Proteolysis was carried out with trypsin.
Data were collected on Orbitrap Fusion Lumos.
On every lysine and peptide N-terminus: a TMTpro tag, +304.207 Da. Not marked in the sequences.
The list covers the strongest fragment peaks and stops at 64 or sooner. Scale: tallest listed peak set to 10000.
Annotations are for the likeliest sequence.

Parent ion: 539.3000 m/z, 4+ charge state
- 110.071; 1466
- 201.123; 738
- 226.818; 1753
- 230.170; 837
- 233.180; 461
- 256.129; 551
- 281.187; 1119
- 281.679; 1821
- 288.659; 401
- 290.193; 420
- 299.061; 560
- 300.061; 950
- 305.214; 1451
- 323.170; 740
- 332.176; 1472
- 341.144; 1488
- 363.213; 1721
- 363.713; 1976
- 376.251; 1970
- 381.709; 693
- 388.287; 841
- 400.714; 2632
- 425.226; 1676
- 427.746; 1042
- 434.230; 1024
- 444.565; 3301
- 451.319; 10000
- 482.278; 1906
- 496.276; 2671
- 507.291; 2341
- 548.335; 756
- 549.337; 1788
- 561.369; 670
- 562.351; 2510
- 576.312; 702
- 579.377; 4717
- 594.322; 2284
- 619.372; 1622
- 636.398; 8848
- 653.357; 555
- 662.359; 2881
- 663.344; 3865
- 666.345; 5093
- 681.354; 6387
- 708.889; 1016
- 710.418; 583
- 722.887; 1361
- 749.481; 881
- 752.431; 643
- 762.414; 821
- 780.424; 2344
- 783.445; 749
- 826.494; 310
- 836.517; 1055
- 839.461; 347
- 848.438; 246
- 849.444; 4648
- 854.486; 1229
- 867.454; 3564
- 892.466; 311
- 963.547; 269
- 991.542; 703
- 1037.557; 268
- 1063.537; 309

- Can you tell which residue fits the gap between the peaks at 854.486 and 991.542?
  The two peaks differ by 137.056; this matches histidine (H), residue mass 137.059.

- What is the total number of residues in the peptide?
  13 residues long.

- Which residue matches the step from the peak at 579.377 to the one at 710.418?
  Gap 131.041: methionine (M), residue mass 131.040.

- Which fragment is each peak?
  451.319 [y1]; 579.377 [y2]; 290.193 [y2^2]; 710.418 [y3]; 549.337 [b2]; 783.445 [b4]; 854.486 [b5]; 427.746 [b5^2]; 991.542 [b6]; 496.276 [b6^2]; 666.345 [b9^2]; 444.565 [b9^3]; 722.887 [b10^2]; 561.369 [y2-18]; 562.351 [y2-17]; 281.679 [y2-17^2]; 826.494 [a5]; 963.547 [a6]; 341.144 [internal PQD]; 110.071 [immonium H]; 305.214 [tag ion]

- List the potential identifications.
  MLPHAHPQDLMQK [confident]